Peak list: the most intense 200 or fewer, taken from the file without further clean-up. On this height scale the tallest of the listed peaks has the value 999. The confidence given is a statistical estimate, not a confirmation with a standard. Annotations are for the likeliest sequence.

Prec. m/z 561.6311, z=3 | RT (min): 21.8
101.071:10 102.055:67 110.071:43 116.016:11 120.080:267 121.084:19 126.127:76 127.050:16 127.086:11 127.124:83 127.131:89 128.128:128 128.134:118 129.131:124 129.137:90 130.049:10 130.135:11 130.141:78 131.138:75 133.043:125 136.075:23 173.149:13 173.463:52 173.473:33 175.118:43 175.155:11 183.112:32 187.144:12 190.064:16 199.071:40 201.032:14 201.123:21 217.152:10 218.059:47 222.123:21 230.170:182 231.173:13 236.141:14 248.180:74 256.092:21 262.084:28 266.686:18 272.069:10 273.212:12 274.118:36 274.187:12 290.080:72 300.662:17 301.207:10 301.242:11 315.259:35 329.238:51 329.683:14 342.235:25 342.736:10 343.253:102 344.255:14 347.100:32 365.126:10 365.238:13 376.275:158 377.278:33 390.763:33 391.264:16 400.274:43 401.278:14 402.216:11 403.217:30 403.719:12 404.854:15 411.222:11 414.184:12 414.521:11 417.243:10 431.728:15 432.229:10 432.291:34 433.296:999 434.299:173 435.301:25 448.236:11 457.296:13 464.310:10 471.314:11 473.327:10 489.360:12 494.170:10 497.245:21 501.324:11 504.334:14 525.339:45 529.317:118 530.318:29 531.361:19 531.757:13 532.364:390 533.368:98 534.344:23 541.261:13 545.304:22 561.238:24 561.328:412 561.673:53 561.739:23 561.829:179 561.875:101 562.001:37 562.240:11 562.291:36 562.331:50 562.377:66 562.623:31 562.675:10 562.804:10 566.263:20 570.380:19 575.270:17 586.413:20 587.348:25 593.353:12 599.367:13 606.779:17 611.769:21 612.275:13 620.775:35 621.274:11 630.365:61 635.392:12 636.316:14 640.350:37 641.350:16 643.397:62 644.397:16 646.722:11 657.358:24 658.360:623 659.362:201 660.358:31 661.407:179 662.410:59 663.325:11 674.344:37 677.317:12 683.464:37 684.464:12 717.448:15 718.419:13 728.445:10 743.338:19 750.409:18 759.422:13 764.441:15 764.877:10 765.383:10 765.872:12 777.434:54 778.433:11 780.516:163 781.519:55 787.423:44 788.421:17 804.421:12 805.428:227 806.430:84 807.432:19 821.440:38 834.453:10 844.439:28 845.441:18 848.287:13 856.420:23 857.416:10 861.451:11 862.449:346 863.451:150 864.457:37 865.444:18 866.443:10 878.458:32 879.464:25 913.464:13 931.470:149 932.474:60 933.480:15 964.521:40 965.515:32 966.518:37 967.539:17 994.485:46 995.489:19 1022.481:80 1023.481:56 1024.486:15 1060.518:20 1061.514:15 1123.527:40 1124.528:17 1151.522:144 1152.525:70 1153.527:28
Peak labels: 376.28 is y1 +K(tmt), 433.30 is y2 +G, 217.15 is y2++, 532.36 is y3 +V, 266.69 is y3++, 661.41 is y4 +E, 821.44 is y5 +C(cam), 411.22 is y5++, 878.46 is y6 +G, 329.24 is b1 +(tmt)-V, 400.27 is b2 +A, 529.32 is b3 +E, 658.36 is b4 +E, 805.43 is b5 +F, 862.45 is b6 +G, 1022.48 is b7 +C(cam), 1151.52 is b8 +E, 643.40 is y4-H2O, 402.22 is y5-H2O++, 640.35 is b4-H2O, 787.42 is b5-H2O, 844.44 is b6-H2O, 301.24 is a1, 501.32 is a3, 630.37 is a4, 777.43 is a5, 834.45 is a6, 994.49 is a7, 1123.53 is a8, 190.06 is int GC(cam)-CO, 218.06 is int GC(cam), 262.08 is int C(cam)E-CO, 272.07 is int C(cam)E-H2O, 290.08 is int C(cam)E, 347.10 is int GC(cam)E, 365.13 is int FGC(cam), 494.17 is int EFGC(cam), 102.06 is imm. E, 120.08 is imm. F, 133.04 is imm. C(cam), 230.17 is tag ion, 126.13 is reporter, 127.12 is reporter, 127.13 is reporter, 128.13 is reporter, 128.13 is reporter, 129.13 is reporter, 129.14 is reporter, 130.14 is reporter, 130.14 is reporter, 131.14 is reporter, 121.08 is imm. F 13C, 231.17 is tag ion 13C, 377.28 is y1 13C, 401.28 is b2 13C, 434.30 is y2 13C, 435.30 is y2 13C2, 530.32 is b3 13C, 533.37 is y3 13C, 641.35 is b4-H2O 13C, 644.40 is y4-H2O 13C, 659.36 is b4 13C, 662.41 is y4 13C, 778.43 is a5 13C, 788.42 is b5-H2O 13C, 806.43 is b5 13C, 807.43 is b5 13C2, 845.44 is b6-H2O 13C, 863.45 is b6 13C, 864.46 is b6 13C2, 879.46 is y6 13C, 995.49 is a7 13C, 1023.48 is b7 13C, 1024.49 is b7 13C2, 1124.53 is a8 13C, 1152.53 is b8 13C, 1153.53 is b8 13C2
Best hit: (tmt)-VAEEFGC(cam)EVGK(tmt)
P(correct): 99%
Elemental formula: C68[13C]8H121N15[15N]2O23S
Calculated mass: 1681.8751 Da
Share of listed intensity explained: 66%
Source protein: RNA helicase (CTHT_0002590, G0RZD6)
Organism: Chaetomium thermophilum
Neutral mass: 1681.871 Da
Order not fixed by the main ion series: none

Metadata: Sample source (organism): Thermochaetoides thermophila. Recorded for this sample: strain: CGMCC 3.17990; material: mycelium; medium: CCM medium; time: 3 days growth; temperature: 30, 50 and 55 °C mixed in one TMT set; fraction: 8. The peptides result from digestion with trypsin. The spectra come from Q Exactive Plus, and fragmentation was by HCD.